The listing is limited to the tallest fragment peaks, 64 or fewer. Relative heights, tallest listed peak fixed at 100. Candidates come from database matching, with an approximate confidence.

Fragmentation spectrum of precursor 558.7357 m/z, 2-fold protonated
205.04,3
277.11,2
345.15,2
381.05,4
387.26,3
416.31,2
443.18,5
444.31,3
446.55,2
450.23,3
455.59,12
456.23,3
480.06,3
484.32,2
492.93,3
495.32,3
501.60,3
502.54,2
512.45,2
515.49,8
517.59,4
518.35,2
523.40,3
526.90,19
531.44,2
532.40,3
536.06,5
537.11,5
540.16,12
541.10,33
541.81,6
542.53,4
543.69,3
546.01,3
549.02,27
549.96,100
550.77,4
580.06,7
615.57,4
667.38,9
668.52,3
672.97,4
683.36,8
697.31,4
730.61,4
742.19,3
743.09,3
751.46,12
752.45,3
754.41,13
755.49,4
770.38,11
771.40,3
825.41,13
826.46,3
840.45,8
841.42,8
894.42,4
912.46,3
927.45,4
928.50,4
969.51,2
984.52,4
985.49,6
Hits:
#1 M(+15.99)GSASGNDFSK (prob. 0.99)
Modified residues: oxidation on M1 | Matched intensity: 35% | From protein: PmbA protein (SAMN02745229_01035, A0A1M5WJE8) | Position in protein: 63-73 | Protein's organism: Butyrivibrio fibrisolvens
Fragment assignments:
- p-H2O 2+, 549.96
- y8, 825.41
- y7, 754.41
- y6, 667.38
- y7 isotope, 755.49
- y9-H2O, 894.42
- b2, 205.04
- y9, 912.46
- y6 isotope, 668.52
- y8 isotope, 826.46
- b5, 450.23
- b4-H2O, 345.15
- y10, 969.51

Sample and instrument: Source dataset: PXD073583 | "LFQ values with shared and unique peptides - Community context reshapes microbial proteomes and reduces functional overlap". Experimental condition: medium: YCFA medium. Digestion: trypsin. These are CID spectra. Expect fragment mass errors of up to 0.5 m/z.